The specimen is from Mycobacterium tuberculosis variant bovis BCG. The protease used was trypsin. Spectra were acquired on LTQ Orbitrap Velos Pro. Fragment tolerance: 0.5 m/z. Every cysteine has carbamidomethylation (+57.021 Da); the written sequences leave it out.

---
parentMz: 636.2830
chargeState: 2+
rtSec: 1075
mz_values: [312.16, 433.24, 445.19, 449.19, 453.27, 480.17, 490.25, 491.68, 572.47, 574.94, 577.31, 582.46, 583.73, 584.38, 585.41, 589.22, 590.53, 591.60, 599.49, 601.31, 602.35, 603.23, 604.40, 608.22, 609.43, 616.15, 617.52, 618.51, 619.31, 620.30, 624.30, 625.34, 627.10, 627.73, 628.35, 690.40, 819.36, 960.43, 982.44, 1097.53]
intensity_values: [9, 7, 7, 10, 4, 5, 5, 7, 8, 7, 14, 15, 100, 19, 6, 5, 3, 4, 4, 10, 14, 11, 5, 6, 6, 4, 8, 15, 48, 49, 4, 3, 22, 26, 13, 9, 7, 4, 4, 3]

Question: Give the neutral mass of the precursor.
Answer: (m/z − 1.00728) × 2 = 1270.551 Da.

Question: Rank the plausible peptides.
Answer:
- CEYELQHHR, probability 0.99

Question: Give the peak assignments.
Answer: 312.16: y2 | 449.19: y3 | 453.27: b3 | 491.68: y7++ | 577.31: y4 | 627.10: precursor-H2O++ | 690.40: y5 | 819.36: y6 | 960.43: b7 | 982.44: y7 | 1097.53: b8

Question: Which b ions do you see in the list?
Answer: b3, b7 and b8.

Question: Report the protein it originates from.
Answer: Carboxymuconolactone decarboxylase family protein (CAB90_00531, A0A2I7W3M6), residues 85 to 93; number of other genes with the same peptide: 1.

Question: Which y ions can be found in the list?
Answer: y2, y3, y4, y5, y6 and y7.